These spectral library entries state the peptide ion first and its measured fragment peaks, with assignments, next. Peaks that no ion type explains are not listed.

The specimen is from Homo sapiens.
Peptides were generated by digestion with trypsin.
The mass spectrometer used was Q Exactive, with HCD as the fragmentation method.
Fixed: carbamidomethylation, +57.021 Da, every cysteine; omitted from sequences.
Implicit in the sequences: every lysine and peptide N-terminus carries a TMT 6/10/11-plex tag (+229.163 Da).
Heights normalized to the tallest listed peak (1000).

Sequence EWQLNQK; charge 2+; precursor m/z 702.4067
230.1703[1000] [cleaved tag]
331.2177[247] [a1]
359.2129[364] [b1]
376.2754[428] [y1]
504.3348[130] [y2]
517.2970[60] [a2]
545.2919[202] [b2]
601.3538[59] [y3-NH3]
618.3771[241] [y3]
645.3521[101] [a3]
673.3514[356] [b3]
693.8917[146] [prec-NH3^2]
731.4621[181] [y4]
758.4432[29] [a4]
786.4377[125] [b4]
859.5211[84] [y5]
900.4766[121] [b5]
1028.5378[20] [b6]
1045.6007[169] [y6]
Estimated confidence: 99%

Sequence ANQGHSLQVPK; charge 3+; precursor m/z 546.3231
173.1283[39] [internal-SL-CO]
201.1234[34] [internal-SL]
230.1701[350] [cleaved tag]
237.1679[47] [y2^2]
273.2126[61] [a1]
301.2070[38] [b1]
369.1979[322] [b5^2]
376.2757[303] [y1]
403.7088[375] [b6-H2O^2]
412.7139[401] [b6^2]
415.2506[79] [b2]
446.2531[80] [y10^3]
460.2513[109] [b7-H2O^2]
469.2567[49] [b7^2]
473.3285[1000] [y2]
515.3143[39] [a3]
524.2816[47] [b8-H2O^2]
533.2872[85] [b8^2]
543.3091[139] [b3]
572.3359[36] [a4]
572.3962[89] [y3]
600.3303[417] [b4]
631.3401[78] [b10^2]
683.4268[56] [y4-NH3]
700.4557[27] [y4]
709.3934[34] [a5]
737.3885[41] [b5]
824.4179[38] [b6]
Estimated confidence: 99%

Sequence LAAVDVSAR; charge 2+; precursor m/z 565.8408
158.0923[140] [y1-NH3]
159.0762[35] [internal-SA]
175.1188[388] [y1]
187.1076[29] [internal-VS]
229.1295[41] [y2-NH3]
230.1701[1000] [cleaved tag]
246.1565[21] [y2]
315.2594[192] [a1]
316.1613[106] [y3-NH3]
333.1871[31] [y3]
343.2545[225] [b1]
414.2459[41] [y4-H2O]
414.2913[187] [b2]
432.2563[949] [y4]
485.3287[347] [b3]
547.2825[41] [y5]
584.3961[125] [b4]
646.3483[48] [y6]
699.4239[805] [b5]
717.3915[61] [y7]
788.4269[221] [y8]
798.4955[105] [b6]
867.5128[50] [b7-H2O]
Estimated confidence: 99%